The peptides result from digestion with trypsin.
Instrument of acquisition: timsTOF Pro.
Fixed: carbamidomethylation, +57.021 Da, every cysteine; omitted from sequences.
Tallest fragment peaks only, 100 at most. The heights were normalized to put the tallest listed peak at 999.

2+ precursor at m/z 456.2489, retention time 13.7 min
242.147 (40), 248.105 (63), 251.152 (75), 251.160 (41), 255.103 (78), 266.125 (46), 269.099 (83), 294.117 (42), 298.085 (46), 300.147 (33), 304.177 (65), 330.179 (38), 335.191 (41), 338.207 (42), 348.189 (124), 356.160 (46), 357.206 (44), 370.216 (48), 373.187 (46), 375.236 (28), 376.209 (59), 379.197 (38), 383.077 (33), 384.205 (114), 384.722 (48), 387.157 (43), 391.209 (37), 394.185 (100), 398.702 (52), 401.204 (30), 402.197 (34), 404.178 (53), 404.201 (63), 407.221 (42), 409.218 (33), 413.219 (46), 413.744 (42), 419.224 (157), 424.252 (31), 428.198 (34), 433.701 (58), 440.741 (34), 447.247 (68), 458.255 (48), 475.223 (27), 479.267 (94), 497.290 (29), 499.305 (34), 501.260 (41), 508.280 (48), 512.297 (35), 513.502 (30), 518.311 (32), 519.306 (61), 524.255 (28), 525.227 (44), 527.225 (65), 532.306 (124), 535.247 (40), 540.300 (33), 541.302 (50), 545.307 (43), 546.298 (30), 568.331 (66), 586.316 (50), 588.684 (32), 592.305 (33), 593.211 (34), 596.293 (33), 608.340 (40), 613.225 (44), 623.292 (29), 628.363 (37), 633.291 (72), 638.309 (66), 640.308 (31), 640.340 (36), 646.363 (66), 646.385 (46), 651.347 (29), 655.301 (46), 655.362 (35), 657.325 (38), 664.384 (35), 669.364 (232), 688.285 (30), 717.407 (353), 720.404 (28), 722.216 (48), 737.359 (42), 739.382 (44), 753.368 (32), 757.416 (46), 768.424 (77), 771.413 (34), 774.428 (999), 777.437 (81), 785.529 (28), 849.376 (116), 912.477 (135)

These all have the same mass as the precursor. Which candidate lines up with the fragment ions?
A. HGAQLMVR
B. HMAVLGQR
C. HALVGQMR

Selected: A, HGAQLMVR. b and y ions matched: 7 for A, 1 for B and 1 for C.

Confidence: 0.99
Assignments:
266.125 b3
394.185 b4
447.247 precursor-18^2+
518.311 y4
638.309 b6
646.363 y5
717.407 y6
774.428 y7